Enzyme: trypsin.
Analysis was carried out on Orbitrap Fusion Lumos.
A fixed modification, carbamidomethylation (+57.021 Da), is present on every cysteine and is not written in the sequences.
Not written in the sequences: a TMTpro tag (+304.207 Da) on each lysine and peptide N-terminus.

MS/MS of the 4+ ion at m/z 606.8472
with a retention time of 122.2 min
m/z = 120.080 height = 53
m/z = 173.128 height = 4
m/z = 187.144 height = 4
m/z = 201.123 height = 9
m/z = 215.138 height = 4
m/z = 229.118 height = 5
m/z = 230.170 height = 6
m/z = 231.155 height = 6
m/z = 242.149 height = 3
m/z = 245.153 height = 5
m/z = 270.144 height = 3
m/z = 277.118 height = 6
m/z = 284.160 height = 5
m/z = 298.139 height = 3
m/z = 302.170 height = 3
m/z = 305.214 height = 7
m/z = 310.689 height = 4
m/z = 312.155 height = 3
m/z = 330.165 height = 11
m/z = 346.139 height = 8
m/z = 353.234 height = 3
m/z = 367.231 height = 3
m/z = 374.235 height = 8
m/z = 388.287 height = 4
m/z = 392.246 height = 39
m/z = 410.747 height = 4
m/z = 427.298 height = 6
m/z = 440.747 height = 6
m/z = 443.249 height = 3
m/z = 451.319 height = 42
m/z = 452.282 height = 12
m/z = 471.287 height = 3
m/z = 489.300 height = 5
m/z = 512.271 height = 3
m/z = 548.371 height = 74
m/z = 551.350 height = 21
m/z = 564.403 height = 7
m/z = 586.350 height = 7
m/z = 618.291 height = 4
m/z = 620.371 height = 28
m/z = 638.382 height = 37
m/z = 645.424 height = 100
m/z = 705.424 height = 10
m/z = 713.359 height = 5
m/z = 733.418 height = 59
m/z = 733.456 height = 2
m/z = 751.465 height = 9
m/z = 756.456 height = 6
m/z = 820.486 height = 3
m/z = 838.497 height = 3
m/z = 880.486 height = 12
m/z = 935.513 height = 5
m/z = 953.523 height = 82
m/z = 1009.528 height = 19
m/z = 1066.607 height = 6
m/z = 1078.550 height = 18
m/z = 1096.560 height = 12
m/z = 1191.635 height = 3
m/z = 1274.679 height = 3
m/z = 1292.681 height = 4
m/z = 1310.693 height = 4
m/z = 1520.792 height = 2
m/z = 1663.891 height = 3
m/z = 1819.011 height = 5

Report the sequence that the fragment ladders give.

The precursor ion (m/z 606.8472, charge 4+) has a neutral mass of 2423.360 Da.

Reading the y ions from the C-terminus, with water plus a proton (19.018) as the start:
y1 451.319: +432.301 = K(+304.21)
y2 548.371: +97.052 = P
y3 645.424: +97.053 = P
How far from the last y ion to MH+? 1778.94 = a gap, left open

Stepping through the b ions from the N-terminus, beginning from a proton (1.007):
b1 392.246: +391.239 = S with the terminal +304.21
b2 489.300: +97.054 = P
b3 586.350: +97.050 = P
b4 733.418: +147.068 = F
b5 880.486: +147.068 = F
b6 1009.528: +129.042 = E
b7 1096.560: +87.032 = S
b9 1310.693: +214.133 = a gap (could be L/I + T, in either order)

The complement of y 645.424 lies 469.26 from b 1310.693: a gap, left open

These steps get as far as SPPFFES<214.133><469.26>PPK, leaving the gaps open.

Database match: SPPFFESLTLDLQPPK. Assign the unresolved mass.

214.133 Da is LT, whose residues add up to 214.132.
469.26 Da is LDLQ, whose residues add up to 469.254.
Total: 2423.360 Da calculated, 2423.360 Da from the precursor.

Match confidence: 99%
Peaks accounted for: 451.319 is y1; 548.371 is y2; 645.424 is y3; 392.246 is b1; 489.300 is b2; 586.350 is b3; 733.418 is b4; 880.486 is b5; 1009.528 is b6; 1096.560 is b7; 1310.693 is b9; 756.456 is y4-NH3; 471.287 is b2-H2O; 1078.550 is b7-H2O; 1191.635 is b8-H2O; 1292.681 is b9-H2O; 1520.792 is b11-H2O; 705.424 is a4; 173.128 is internal SL-CO; 187.144 is internal LT-CO; 201.123 is internal SL; 215.138 is internal LT; 229.118 is internal LD; 242.149 is internal LQ; 277.118 is internal FE; 284.160 is internal SLT-H2O; 302.170 is internal SLT; 312.155 is internal ESL-H2O; 330.165 is internal ESL; 443.249 is internal LTLD; 618.291 is internal PPFFE; 120.080 is imm. F; 305.214 is whole tag